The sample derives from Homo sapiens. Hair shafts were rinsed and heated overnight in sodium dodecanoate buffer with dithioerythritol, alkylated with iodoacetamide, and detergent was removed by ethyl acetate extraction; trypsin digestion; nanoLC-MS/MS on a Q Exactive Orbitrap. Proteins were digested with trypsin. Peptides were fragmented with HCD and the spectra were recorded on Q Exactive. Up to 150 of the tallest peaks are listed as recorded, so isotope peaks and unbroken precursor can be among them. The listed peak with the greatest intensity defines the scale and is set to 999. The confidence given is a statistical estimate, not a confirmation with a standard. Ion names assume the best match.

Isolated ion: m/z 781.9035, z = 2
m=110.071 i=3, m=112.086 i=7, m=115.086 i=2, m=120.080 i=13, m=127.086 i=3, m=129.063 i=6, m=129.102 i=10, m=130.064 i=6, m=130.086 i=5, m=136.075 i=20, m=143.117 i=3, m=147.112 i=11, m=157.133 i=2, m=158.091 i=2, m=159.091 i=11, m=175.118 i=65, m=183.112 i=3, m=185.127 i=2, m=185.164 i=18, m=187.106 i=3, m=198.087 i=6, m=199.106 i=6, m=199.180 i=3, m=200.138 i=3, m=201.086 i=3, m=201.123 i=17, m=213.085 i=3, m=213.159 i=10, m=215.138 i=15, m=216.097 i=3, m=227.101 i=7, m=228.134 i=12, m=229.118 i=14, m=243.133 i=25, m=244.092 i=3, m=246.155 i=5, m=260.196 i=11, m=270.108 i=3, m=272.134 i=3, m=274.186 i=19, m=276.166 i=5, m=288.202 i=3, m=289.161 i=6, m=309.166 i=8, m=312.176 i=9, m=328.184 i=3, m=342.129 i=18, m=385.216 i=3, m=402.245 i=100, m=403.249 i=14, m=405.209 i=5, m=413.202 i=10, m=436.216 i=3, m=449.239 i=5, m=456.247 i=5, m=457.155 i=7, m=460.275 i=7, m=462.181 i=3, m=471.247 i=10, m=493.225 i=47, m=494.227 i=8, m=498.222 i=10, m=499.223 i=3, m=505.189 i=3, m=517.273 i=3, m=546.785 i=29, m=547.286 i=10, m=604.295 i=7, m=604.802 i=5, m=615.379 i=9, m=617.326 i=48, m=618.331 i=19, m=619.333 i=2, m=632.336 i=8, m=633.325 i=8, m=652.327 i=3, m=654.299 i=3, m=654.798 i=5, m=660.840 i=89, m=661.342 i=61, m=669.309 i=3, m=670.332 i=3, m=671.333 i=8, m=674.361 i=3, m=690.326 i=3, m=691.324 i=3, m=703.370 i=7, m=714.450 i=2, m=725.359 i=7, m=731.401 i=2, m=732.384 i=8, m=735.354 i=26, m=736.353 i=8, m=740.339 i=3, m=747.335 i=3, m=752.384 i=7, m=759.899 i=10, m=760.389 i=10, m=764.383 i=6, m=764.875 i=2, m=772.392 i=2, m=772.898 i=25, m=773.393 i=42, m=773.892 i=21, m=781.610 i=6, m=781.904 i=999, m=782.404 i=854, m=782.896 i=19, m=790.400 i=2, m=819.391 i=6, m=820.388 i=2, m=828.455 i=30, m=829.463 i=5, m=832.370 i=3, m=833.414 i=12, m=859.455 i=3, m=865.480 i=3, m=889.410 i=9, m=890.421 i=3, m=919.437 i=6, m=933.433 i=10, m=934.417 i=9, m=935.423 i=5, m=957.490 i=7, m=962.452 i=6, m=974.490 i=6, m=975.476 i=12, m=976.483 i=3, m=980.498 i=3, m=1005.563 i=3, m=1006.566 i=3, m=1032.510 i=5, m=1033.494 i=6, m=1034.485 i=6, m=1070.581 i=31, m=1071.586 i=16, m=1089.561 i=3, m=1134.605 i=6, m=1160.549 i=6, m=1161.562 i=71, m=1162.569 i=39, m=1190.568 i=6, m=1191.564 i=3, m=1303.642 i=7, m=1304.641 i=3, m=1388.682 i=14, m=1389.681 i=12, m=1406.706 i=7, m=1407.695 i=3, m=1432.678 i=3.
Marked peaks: 175.12 y1+, 289.16 y2+, 402.25 y3+, 517.27 y4+, 731.40 y6+, 828.46 y7+, 957.49 y8+, 1070.58 y9+, 604.30 y10++, 660.84 y11++, 725.36 y12++, 243.13 b2+, 493.23 b4+, 735.35 b6+, 1161.56 b10+, 1388.68 b12+, 158.09 y1-NH3+, 272.13 y2-NH3+, 385.22 y3-NH3+, 1190.57 y10-NH3+, 1303.64 y11-NH3+, 652.33 y11-NH3++, 1432.68 y12-NH3+, 215.14 a2+, 772.90 precursor-H2O++, 773.39 precursor-NH3++, 781.90 precursor++, 199.11 PT internal, 200.14 LN-CO internal, 201.12 ID-CO internal, 227.10 EP internal, 228.13 LN internal, 229.12 ID internal, 456.25 IDLN internal, 112.09 immonium R-NH3, 403.25 y3+ isotope, 494.23 b4+ isotope, 604.80 y10++ isotope, 661.34 y11++ isotope, 736.35 b6+ isotope, 773.89 precursor-NH3++ isotope, 782.40 precursor++ isotope, 829.46 y7+ isotope, 1071.59 y9+ isotope, 1162.57 b10+ isotope, 1191.56 y10-NH3+ isotope, 1304.64 y11-NH3+ isotope, 1389.68 b12+ isotope
Proposed peptide: IELDIEPTIDLNR with a sodium ion in place of a proton (+21.982 Da); the site is not settled - good, 90%
Precursor neutral mass: 1561.792 Da